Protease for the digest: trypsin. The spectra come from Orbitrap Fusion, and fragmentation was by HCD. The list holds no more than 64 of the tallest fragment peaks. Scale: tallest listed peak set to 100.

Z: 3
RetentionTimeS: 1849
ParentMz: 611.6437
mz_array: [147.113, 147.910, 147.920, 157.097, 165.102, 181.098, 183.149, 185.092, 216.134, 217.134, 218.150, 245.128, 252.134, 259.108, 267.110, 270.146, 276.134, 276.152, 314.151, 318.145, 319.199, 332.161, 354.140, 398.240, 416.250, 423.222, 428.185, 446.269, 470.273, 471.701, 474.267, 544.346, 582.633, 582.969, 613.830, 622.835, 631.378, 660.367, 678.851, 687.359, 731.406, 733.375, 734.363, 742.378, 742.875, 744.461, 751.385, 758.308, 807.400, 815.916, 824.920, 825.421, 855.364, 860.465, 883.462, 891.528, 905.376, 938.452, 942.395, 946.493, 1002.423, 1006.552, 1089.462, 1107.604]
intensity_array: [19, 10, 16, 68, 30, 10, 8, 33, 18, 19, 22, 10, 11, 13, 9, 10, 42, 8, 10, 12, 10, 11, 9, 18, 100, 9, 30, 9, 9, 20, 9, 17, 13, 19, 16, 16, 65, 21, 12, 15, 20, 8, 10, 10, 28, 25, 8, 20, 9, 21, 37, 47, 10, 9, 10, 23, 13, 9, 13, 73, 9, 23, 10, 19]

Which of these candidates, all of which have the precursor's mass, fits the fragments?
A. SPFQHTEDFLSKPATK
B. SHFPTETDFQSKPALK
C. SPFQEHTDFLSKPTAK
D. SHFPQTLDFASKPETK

Choose C, SPFQEHTDFLSKPTAK. How many b and y ions match? 17 for A, 1 for B, 20 for C and 1 for D.

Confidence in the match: confident
Annotated peaks:
m/z 147.113: y1
m/z 157.097: a2
m/z 185.092: b2
m/z 216.134: int. SK
m/z 217.134: int. PF-CO
m/z 218.150: y2
m/z 245.128: int. PF
m/z 252.134: int. PTA-H2O
m/z 267.110: int. EH
m/z 270.146: int. PTA
m/z 276.134: int. FQ
m/z 314.151: b3-H2O
m/z 319.199: y3
m/z 332.161: b3
m/z 354.140: int. HTD
m/z 398.240: y4-H2O
m/z 416.250: y4
m/z 446.269: y8++
m/z 471.701: b8++
m/z 544.346: y5
m/z 582.633: y15+++
m/z 582.969: y15+++ isotope
m/z 613.830: y11-H2O++
m/z 622.835: y11++
m/z 631.378: y6
m/z 687.359: y12++
m/z 742.378: y13-H2O++
m/z 742.875: y13-NH3++
m/z 744.461: y7
m/z 751.385: y13++
m/z 815.916: y14-H2O++
m/z 824.920: y14++
m/z 825.421: y14++ isotope
m/z 891.528: y8
m/z 942.395: b8
m/z 1006.552: y9
m/z 1089.462: b9
m/z 1107.604: y10